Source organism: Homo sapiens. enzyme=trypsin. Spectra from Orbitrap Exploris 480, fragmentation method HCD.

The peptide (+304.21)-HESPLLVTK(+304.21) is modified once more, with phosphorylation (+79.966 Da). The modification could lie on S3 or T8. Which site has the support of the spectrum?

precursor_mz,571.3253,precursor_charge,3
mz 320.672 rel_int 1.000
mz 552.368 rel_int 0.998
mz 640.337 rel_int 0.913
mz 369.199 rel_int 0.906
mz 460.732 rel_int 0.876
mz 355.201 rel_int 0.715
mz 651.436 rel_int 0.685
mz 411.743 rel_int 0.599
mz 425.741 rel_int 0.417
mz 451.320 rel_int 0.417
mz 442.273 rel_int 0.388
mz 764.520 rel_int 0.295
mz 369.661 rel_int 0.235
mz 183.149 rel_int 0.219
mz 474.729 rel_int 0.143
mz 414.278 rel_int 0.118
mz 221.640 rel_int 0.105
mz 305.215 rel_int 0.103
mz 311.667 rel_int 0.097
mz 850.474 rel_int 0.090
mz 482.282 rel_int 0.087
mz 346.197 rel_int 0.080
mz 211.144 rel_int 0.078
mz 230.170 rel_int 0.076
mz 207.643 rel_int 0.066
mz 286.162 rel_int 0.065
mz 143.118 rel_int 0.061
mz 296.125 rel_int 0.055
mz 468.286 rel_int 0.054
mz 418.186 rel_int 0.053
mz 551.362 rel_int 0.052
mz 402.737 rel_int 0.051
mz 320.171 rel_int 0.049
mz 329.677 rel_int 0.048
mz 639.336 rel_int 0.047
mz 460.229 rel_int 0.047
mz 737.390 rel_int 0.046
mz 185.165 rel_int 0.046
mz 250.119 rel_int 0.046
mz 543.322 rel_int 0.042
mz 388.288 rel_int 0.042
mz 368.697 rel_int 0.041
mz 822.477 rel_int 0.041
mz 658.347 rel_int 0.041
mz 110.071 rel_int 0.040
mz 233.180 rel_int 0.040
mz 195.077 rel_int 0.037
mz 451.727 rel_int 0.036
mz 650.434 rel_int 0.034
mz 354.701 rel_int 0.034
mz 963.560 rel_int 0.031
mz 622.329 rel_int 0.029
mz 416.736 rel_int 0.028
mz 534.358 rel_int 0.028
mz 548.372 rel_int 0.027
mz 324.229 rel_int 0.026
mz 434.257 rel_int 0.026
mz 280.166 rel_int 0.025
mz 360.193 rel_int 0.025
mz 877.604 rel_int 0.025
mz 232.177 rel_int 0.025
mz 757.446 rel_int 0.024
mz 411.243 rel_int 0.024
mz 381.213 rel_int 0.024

It is S3, and not T8, that fits y2 at 552.368, y3 at 651.436 and y4 at 764.520. The site is S3: (+304.21)-HES(+79.97)PLLVTK(+304.21).

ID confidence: secure, 99%
What each peak is: 451.320 y1 | 552.368 y2 | 651.436 y3 | 764.520 y4 | 877.604 y5 | 442.273 b1 | 221.640 b1^2 | 286.162 b2^2 | 369.661 b3^2 | 418.186 b4^2 | 474.729 b5^2 | 534.358 y2-H2O | 640.337 b3-H3PO4 | 320.672 b3-H3PO4^2 | 737.390 b4-H3PO4 | 369.199 b4-H3PO4^2 | 850.474 b5-H3PO4 | 425.741 b5-H3PO4^2 | 963.560 b6-H3PO4 | 482.282 b6-H3PO4^2 | 622.329 b8-H2O^2 | 414.278 a1 | 543.322 a2 | 183.149 int PL-CO | 211.144 int PL | 324.229 int PLL | 110.071 immonium H | 305.215 tag ion